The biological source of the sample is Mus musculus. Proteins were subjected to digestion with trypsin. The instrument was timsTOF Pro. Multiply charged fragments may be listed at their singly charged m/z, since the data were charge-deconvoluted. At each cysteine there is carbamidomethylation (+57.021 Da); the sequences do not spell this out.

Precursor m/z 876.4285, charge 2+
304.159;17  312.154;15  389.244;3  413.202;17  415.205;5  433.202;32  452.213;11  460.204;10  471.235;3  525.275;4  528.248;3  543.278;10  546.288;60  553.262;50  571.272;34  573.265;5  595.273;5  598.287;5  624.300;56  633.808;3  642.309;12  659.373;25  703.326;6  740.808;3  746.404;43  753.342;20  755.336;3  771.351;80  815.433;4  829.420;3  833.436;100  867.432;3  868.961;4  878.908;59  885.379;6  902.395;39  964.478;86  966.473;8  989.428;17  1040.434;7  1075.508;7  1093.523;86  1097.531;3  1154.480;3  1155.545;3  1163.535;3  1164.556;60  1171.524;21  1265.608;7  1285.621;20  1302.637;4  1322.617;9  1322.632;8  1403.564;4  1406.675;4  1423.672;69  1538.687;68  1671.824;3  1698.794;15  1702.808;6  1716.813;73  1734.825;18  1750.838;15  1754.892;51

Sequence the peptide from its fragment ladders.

Taking the precursor at m/z 876.4285 with its charge of 2+, we get a neutral mass of 1750.842 Da.

With water plus a proton (19.018) as the starting point, the y ladder from the C-terminus reads:
y2 304.159: +285.141 = a gap that fits E + R, or V + W (order open)
y3 433.202: +129.043 = E
y4 546.288: +113.086 = L/I
y5 659.373: +113.085 = L/I
y6 746.404: +87.031 = S
y7 833.436: +87.032 = S
y8 964.478: +131.042 = M
y9 1093.523: +129.045 = E
y10 1164.556: +71.033 = A
y11 1265.608: +101.052 = T
y12 1322.632: +57.024 = G
y13 1423.672: +101.040 = T
From the end of the y ladder to the whole peptide (MH+): 328.18 = an unread stretch

Result: [328.18 Da]TGTAEMSSLLE[285.141 Da], incomplete where a mass is shown. Each L may be isoleucine.

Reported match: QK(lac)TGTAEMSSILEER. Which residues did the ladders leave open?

328.18 = QK(lac) (calculated 328.175)
285.141 = ER (calculated 285.144)
The peptide's calculated mass is 1750.841 Da.

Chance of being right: 0.90
Labelled peaks: 304.16: y2 | 433.20: y3 | 546.29: y4 | 659.37: y5 | 746.40: y6 | 833.44: y7 | 964.48: y8 | 1093.52: y9 | 1164.56: y10 | 1265.61: y11 | 1322.63: y12 | 1423.67: y13 | 815.43: y7-H2O | 1075.51: y9-H2O | 624.30: y11-H2O++ | 312.15: b2-NH3 | 413.20: b3-NH3 | 571.27: b5-NH3 | 642.31: b6-NH3 | 771.35: b7-NH3 | 902.40: b8-NH3 | 989.43: b9-NH3 | 595.27: b11-NH3++